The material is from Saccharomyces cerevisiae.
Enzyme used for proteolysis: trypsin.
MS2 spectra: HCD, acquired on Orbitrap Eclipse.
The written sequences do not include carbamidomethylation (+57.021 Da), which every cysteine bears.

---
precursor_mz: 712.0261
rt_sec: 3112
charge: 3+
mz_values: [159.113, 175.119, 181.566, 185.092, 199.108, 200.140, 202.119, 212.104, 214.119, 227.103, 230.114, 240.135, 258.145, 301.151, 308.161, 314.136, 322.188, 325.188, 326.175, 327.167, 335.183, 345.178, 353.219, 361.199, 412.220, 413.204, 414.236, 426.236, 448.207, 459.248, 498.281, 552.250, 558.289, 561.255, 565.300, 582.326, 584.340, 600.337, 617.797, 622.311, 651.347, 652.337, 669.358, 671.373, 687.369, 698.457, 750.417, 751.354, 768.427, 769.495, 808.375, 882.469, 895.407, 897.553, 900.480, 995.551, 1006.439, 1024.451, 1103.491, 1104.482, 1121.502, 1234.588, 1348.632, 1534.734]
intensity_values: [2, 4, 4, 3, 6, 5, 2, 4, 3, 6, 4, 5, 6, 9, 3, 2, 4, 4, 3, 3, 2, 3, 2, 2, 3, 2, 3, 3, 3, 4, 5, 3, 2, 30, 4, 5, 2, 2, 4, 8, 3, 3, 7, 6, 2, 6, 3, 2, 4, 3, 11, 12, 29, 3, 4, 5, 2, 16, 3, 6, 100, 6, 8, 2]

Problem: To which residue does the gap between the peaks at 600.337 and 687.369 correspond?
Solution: Measured gap 87.032 versus residue mass 87.032: a match to serine (S).

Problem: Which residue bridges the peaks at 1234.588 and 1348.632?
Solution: Between the peaks lies a gap of 114.044, matching asparagine (N), for which the residue mass is 114.043.

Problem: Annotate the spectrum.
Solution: {"y_1": 175.119, "internal PE-CO": 199.108, "a_2": 202.119, "b_2-H2O": 212.104, "internal VN": 214.119, "internal PE": 227.103, "b_2": 230.114, "internal SK[+42.0106]-H2O": 240.135, "internal SK[+42.0106]": 258.145, "internal SVN": 301.151, "internal PES": 314.136, "y_2": 322.188, "b_3-H2O": 325.188, "b_3-NH3": 326.175, "internal SK[+42.0106]S-H2O": 327.167, "b_6-H2O++": 335.183, "internal SK[+42.0106]S": 345.178, "b_4-H2O": 412.220, "b_4-NH3": 413.204, "internal SVNL": 414.236, "y_7++": 448.207, "y_3": 459.248, "b_9-H2O++": 498.281, "y_9-H2O++": 552.250, "y_9++": 561.255, "b_5-H2O": 582.326, "b_5": 600.337, "y_10++": 617.797, "y_4": 622.311, "b_6-H2O": 669.358, "b_6": 687.369, "y_5": 751.354, "b_7-H2O": 768.427, "y_6": 808.375, "b_8-H2O": 882.469, "y_7": 895.407, "b_8": 900.480, "b_9-H2O": 995.551, "y_8-H2O": 1006.439, "y_8": 1024.451, "y_9-H2O": 1103.491, "y_9-NH3": 1104.482, "y_9": 1121.502, "y_10": 1234.588, "y_11": 1348.632, "y_13": 1534.734}

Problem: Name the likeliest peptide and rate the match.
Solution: QTISK[+42.0106]SVNLPESGEYHFR, 0.99